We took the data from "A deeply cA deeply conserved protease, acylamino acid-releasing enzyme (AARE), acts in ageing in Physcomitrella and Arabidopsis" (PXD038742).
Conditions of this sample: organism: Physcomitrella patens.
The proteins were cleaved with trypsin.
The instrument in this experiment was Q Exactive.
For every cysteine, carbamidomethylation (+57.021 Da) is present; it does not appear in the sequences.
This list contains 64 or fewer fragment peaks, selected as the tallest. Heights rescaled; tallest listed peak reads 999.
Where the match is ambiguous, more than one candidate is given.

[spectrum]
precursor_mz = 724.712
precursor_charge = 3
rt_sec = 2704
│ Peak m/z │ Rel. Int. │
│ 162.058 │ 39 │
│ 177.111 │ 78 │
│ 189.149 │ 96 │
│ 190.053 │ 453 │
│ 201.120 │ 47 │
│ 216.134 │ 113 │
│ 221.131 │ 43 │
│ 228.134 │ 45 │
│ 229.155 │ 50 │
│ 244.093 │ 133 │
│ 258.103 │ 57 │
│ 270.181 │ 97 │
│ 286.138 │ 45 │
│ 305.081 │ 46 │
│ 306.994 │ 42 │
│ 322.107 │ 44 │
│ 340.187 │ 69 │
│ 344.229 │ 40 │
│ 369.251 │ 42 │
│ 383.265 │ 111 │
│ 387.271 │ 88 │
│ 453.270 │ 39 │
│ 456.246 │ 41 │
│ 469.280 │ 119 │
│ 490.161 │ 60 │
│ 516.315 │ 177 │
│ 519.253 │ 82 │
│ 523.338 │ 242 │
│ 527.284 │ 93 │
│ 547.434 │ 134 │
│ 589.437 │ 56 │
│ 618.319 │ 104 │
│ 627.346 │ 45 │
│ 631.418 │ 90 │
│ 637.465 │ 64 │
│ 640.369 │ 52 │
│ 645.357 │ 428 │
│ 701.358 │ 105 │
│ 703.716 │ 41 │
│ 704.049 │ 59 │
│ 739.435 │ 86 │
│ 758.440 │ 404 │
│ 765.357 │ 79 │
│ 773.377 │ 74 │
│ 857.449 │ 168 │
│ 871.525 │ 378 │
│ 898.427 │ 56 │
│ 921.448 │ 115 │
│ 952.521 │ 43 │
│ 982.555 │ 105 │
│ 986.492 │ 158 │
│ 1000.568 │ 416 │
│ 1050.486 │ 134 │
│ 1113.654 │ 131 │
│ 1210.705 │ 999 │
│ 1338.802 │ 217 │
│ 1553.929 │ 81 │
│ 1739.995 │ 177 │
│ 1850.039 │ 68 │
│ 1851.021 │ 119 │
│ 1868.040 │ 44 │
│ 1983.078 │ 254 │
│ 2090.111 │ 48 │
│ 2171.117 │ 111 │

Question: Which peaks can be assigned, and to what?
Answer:
- y3 +LVR, 387.271
- y4 +E, 516.315
- y5 +E, 645.357
- y6 +L, 758.440
- y7 +L, 871.525
- y8 +E, 1000.568
- y9 +I, 1113.654
- y10 +P, 1210.705
- y11 +K, 1338.802
- y13 +SK, 1553.929
- y15 +GE, 1739.995
- y16 +Q, 1868.040
- y17 +D, 1983.078
- b1 +[+42.0106]-M[+15.9949], 190.053
- b2 +D, 305.081
- b4 +QG, 490.161
- y5-H2O, 627.346
- y8-H2O, 982.555
- y16-H2O, 1850.039
- y16-NH3, 1851.021
- b8-CH4SO, 898.427
- a1, 162.058
- internal SK, 216.134
- internal DQ, 244.093
- internal PIE, 340.187
- internal SKK, 344.229
- internal PIEL, 453.270

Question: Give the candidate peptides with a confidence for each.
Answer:
* [+42.0106]-M[+15.9949]DQGESKKPIELLEELVR - very strong

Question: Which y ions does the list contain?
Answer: y3, y4, y5, y6, y7, y8, y9, y10, y11, y13, y15, y16 and y17.

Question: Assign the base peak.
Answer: The annotation at m/z 1210.705 is y10, which stands for the last 10 residues (PIELLEELVR), charge 1+.